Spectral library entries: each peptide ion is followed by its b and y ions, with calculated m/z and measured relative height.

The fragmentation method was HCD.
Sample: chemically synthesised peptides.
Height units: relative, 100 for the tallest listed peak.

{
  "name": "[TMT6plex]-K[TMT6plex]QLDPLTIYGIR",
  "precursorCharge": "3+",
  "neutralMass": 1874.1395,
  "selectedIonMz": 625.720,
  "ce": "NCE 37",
  "ions": [[472.302, 100, "b4²⁺"], [932.556, 57, "y8"], [627.895, 10, "b7²⁺"], [175.119, 9, "y1"], [722.420, 9, "y6"], [358.247, 8, "b2²⁺"], [414.789, 7, "b3²⁺"], [577.371, 6, "b6²⁺"], [684.437, 5, "b8²⁺"], [794.479, 4, "b10²⁺"], [943.598, 4, "b4"], [294.218, 3, "b1²⁺"], [508.288, 3, "y4"], [520.829, 3, "b5²⁺"], [621.372, 3, "y5"], [1047.583, 3, "y9"], [587.428, 2, "b1"], [835.504, 2, "y7"], [1288.726, 2, "y11"], [345.224, 1, "y3"], [715.487, 1, "b2"], [1160.667, 1, "y10"]]
}

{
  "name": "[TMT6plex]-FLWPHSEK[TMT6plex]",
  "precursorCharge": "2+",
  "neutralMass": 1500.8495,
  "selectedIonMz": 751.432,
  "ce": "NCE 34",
  "ions": [[377.239, 100, "b1"], [490.323, 100, "b2"], [826.462, 95, "y5"], [592.350, 52, "y3"], [676.402, 42, "b3"], [729.409, 31, "y4"], [376.276, 28, "y1"], [505.318, 15, "y2"], [1012.541, 13, "y6"], [365.208, 8, "y4²⁺"], [413.735, 4, "y5²⁺"], [910.514, 4, "b5"], [1125.625, 4, "y7"], [1126.588, 3, "b7"], [997.546, 2, "b6"], [773.455, 1, "b4"]]
}

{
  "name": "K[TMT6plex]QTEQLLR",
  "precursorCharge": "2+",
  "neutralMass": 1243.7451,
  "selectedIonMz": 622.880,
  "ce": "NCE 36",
  "ions": [[175.119, 100, "y1"], [716.414, 47, "b4"], [844.473, 47, "b5"], [957.557, 45, "b6"], [1070.641, 34, "b7"], [529.346, 33, "y4"], [486.324, 32, "b2"], [288.203, 20, "y2"], [422.740, 14, "b5²⁺"], [587.371, 13, "b3"], [479.282, 11, "b6²⁺"], [759.436, 11, "y6"], [535.824, 6, "b7²⁺"], [358.711, 5, "b4²⁺"], [401.287, 5, "y3"]]
}